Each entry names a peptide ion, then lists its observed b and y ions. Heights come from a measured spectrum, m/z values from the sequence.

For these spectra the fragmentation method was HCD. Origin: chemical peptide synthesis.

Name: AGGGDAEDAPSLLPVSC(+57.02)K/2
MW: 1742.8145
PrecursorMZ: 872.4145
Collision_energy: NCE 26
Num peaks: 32
129.066 1 b2
147.113 2 y1
243.109 1 b4
307.143 5 y2
358.136 12 b5
394.175 16 y3
429.173 8 b6
493.244 2 y4
500.778 1 y9 2+
558.215 12 b7
590.297 100 y5
673.242 17 b8
693.850 1 y13 2+
703.381 17 y6
744.279 27 b9
808.385 1 y16 2+
816.465 3 y7
836.896 1 y17 2+
841.332 1 b10
903.497 3 y8
928.364 2 b11
1000.550 74 y9
1041.448 7 b12
1071.587 19 y10
1154.532 22 b13
1186.614 22 y11
1251.585 1 b14
1315.656 11 y12
1350.654 2 b15
1386.693 5 y13
1437.686 1 b16
1501.720 1 y14

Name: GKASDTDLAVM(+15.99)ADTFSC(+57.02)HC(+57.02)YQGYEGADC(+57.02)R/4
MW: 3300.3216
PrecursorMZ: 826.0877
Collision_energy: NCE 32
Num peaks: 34
175.119 15 y1
186.124 17 b2
257.161 4 b3
335.150 100 y2
394.693 2 b8 2+
430.211 10 b9 2+
450.177 10 y3
459.220 9 b5
479.746 4 b10 2+
521.214 4 y4
553.263 4 b11 2+
560.267 5 b6
578.235 60 y5
675.294 32 b7
707.278 37 y6
709.265 3 y17 3+
758.291 11 y12 2+
788.378 29 b8
838.306 4 y13 2+
859.416 66 b9
870.341 11 y7
881.822 11 y14 2+
927.362 34 y8
955.356 10 y15 2+
958.484 33 b10
1005.880 15 y16 2+
1055.421 15 y9
1063.393 16 y17 2+
1098.912 18 y18 2+
1105.519 4 b11
1172.430 6 y19 2+
1218.484 12 y10
1378.515 11 y11
1515.574 4 y12

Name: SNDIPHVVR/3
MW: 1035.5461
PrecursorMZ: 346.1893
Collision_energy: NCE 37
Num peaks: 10
175.119 69 y1
202.082 18 b2
255.661 81 y4 2+
274.187 26 y2
304.187 38 y5 2+
317.109 2 b3
373.256 76 y3
510.315 75 y4
607.367 100 y5
720.452 4 y6

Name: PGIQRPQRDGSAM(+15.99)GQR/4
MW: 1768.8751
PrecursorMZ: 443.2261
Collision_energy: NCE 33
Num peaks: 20
155.081 8 b2
175.119 8 y1
268.166 1 b3
276.666 2 b5 2+
303.178 2 y2
350.193 3 b9 3+
360.199 10 y3
389.222 3 b7 2+
421.890 2 b12 3+
470.902 1 b13 3+
489.909 2 b14 3+
501.580 6 y13 3+
507.234 3 y4
539.274 14 y14 3+
558.281 100 y15 3+
578.271 5 y5
596.813 3 b11 2+
609.786 5 y11 2+
632.331 4 b12 2+
722.325 2 y7

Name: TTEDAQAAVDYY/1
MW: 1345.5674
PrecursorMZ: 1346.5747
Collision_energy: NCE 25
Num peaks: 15
332.145 3 b3
345.145 3 y2
447.172 12 b4
460.171 3 y3
518.209 20 b5
559.240 5 y4
630.277 3 y5
646.268 40 b6
701.314 12 y6
717.305 87 b7
788.342 100 b8
829.373 14 y7
887.411 92 b9
1002.437 68 b10
1165.501 38 b11

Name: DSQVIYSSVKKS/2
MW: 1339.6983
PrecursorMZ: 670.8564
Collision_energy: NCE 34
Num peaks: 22
106.050 1 y1
203.066 20 b2
234.145 33 y2
331.125 100 b3
362.240 46 y3
399.721 2 y7 2+
430.193 86 b4
456.263 3 y8 2+
461.308 8 y4
505.798 2 y9 2+
543.277 12 b5
548.340 13 y5
569.827 3 y10 2+
613.343 5 y11 2+
618.335 1 b11 2+
635.372 29 y6
706.341 2 b6
793.373 1 b7
798.436 65 y7
911.520 60 y8
1010.588 27 y9
1138.647 2 y10

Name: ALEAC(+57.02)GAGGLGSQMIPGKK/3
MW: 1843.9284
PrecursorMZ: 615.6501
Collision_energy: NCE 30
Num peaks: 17
147.113 13 y1
185.128 52 b2
314.171 18 b3
385.208 5 b4
429.282 100 y4
542.366 5 y5
586.826 6 y12 2+
622.345 12 y13 2+
650.856 27 y14 2+
673.407 4 y6
730.871 38 y15 2+
766.390 44 y16 2+
830.911 45 y17 2+
900.424 5 b10
945.519 18 y9
1172.646 10 y12
1300.704 4 y14

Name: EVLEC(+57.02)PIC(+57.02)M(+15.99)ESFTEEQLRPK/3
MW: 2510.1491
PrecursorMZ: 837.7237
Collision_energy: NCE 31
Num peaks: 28
147.113 6 y1
229.118 66 b2
244.166 20 y2
342.202 16 b3
400.267 15 y3
450.251 2 y7 2+
471.245 11 b4
513.351 10 y4
617.825 3 y10 2+
631.276 2 b5
641.409 17 y5
682.346 3 y11 2+
755.864 5 y12 2+
770.452 18 y6
835.879 33 y13 2+
892.421 10 y14 2+
899.495 15 y7
940.948 100 y15 2+
1000.542 26 y8
1020.963 38 y16 2+
1085.484 12 y17 2+
1142.026 9 y18 2+
1147.611 18 y9
1234.643 23 y10
1363.685 14 y11
1510.721 6 y12
1670.751 9 y13
1880.888 2 y15

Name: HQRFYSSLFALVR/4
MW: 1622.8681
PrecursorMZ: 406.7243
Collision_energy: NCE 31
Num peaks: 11
175.119 84 y1
274.187 43 y2
366.682 12 b5 2+
387.271 72 y3
410.198 12 b6 2+
453.714 69 b7 2+
458.309 100 y4
510.257 24 b8 2+
605.377 18 y5
906.422 17 b7
1019.506 9 b8

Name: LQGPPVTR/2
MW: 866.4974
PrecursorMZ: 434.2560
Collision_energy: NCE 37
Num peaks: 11
175.119 13 y1
236.648 3 y4 2+
242.150 11 b2
276.167 7 y2
285.174 10 y5 2+
299.171 2 b3
375.235 5 y3
472.288 28 y4
569.341 24 y5
626.362 100 y6
754.421 7 y7

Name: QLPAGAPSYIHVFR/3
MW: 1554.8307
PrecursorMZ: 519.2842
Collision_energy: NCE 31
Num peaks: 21
175.119 8 y1
242.150 22 b2
279.661 10 y4 2+
322.187 12 y2
336.203 5 y5 2+
417.735 2 y6 2+
421.256 15 y3
461.251 7 y7 2+
509.777 95 y8 2+
545.296 9 y9 2+
558.315 39 y4
573.806 34 y10 2+
609.325 36 y11 2+
657.851 73 y12 2+
671.399 17 y5
834.462 10 y6
921.494 16 y7
1018.547 100 y8
1089.584 2 y9
1146.605 19 y10
1217.643 11 y11

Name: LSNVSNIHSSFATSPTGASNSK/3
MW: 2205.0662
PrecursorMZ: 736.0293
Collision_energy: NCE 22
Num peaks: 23
147.113 11 y1
201.123 22 b2
315.166 16 b3
381.193 50 y8 2+
414.235 23 b4
424.709 14 y9 2+
475.233 7 y10 2+
563.278 10 y6
593.796 9 b11 2+
629.315 14 b12 2+
664.326 8 y7
679.839 23 b13 2+
723.355 28 b14 2+
761.379 100 y8
848.411 31 y9
853.411 14 y17 2+
896.927 61 y18 2+
946.461 28 y19 2+
949.458 28 y10
1003.482 52 y20 2+
1020.496 12 y11
1046.998 25 y21 2+
1257.622 9 b12